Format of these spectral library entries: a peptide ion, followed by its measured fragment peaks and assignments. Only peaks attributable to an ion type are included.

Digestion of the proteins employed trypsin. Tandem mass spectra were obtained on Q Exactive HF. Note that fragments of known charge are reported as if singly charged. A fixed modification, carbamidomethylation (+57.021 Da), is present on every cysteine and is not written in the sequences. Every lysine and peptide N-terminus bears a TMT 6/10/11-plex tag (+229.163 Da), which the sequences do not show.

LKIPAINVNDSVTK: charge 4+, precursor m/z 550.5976
230.170 = 0.830 cleaved tag
343.254 = 0.052 b1
376.275 = 1.000 y1
407.302 = 0.304 b3^2
477.323 = 0.623 y2
491.346 = 0.575 b5^2
547.887 = 0.185 b6^2
576.390 = 0.134 y3
604.909 = 0.386 b7^2
663.423 = 0.058 y4
813.601 = 0.048 b3
981.680 = 0.053 b5
Match probability: 0.99

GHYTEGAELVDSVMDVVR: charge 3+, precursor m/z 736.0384
136.076 = 0.505 imm. Y
158.092 = 0.057 y1-17
159.113 = 0.053 internal SV-28
175.119 = 0.470 y1
187.071 = 0.076 internal EG
187.108 = 0.056 internal SV
201.087 = 0.099 internal AE
215.103 = 0.051 internal VD
215.139 = 0.056 internal EL-28
230.170 = 0.319 cleaved tag
243.134 = 0.055 internal EL
247.074 = 0.090 internal MD
257.161 = 0.105 y2-17
265.118 = 0.051 internal YT
274.187 = 0.063 y2
284.124 = 0.130 internal VDS-18
287.194 = 0.113 b1
288.119 = 0.084 internal TEG
294.160 = 0.086 b3^2
302.134 = 0.090 internal VDS
335.679 = 0.305 b4-18^2
344.684 = 0.314 b4^2
346.143 = 0.122 internal VMD
373.255 = 0.414 y3
396.255 = 0.248 a2
400.200 = 0.117 b5-18^2
409.205 = 0.129 b5^2
424.250 = 0.848 b2
428.711 = 0.313 b6-18^2
433.174 = 0.063 internal DSVM
437.716 = 1.000 b6^2
464.229 = 0.045 b7-18^2
473.235 = 0.293 b7^2
488.282 = 0.078 y4
528.751 = 0.047 b8-18^2
537.756 = 0.151 b8^2
559.318 = 0.143 a3
587.314 = 0.329 b3
619.322 = 0.129 y5
688.359 = 0.091 b4
718.389 = 0.101 y6
805.423 = 0.384 y7
817.403 = 0.062 b5
874.424 = 0.149 b6
917.466 = 0.075 a7
920.450 = 0.375 y8
945.461 = 0.113 b7
1019.518 = 0.273 y9
1074.503 = 0.111 b8
1132.601 = 0.070 y10
Match probability: 0.99